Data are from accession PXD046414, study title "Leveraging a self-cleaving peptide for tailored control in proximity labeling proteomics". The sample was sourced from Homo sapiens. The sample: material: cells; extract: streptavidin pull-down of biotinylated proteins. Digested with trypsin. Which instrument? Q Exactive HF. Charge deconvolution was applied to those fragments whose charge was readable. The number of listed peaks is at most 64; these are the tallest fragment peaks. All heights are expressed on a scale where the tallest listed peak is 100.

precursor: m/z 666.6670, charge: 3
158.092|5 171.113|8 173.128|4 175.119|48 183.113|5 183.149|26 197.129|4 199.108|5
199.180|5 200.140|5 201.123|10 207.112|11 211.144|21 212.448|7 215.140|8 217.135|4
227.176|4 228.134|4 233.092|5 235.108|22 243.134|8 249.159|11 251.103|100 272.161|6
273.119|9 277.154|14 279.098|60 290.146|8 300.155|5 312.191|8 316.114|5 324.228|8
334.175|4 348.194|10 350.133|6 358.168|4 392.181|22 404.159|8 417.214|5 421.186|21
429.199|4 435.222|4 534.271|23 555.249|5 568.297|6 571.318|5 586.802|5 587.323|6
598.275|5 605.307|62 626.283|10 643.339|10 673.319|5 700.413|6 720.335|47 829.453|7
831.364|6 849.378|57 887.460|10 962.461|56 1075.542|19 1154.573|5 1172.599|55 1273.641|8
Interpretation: DYIYAVTPLLEDALMDR
How sure: high, 99%
Formula: C90H140N20O29S | Monoisotopic mass: 1996.9816 Da | Share of listed intensity explained: 89% | Organism: Homo sapiens | Neutral mass: 1996.979 Da
Fragment assignments:
158.092,y1-NH3
171.113,int AV
173.128,int VT-CO
175.119,y1
183.113,int VT-H2O
183.149,int PL-CO
199.108,int TP
199.180,int LL-CO
201.123,int VT
207.112,int YA-CO
211.144,int PL
215.140,int LE-CO
227.176,int LL
235.108,int YA
243.134,int LE
249.159,int YI-CO
251.103,a2
272.161,int AVT
273.119,y2-NH3
277.154,int YI
279.098,b2
290.146,y2
300.155,int DAL
312.191,int TPL
316.114,int EDA
324.228,int PLL
334.175,int YAV
348.194,int IYA
392.181,b3
404.159,y3-NH3
421.186,y3
429.199,int LEDA
435.222,int YAVT
534.271,y4
555.249,b4
568.297,int PLLED
586.802,y10++
605.307,y5
626.283,b5
720.335,y6
831.364,y7-H2O
849.378,y7
962.461,y8
1075.542,y9
1172.599,y10
1273.641,y11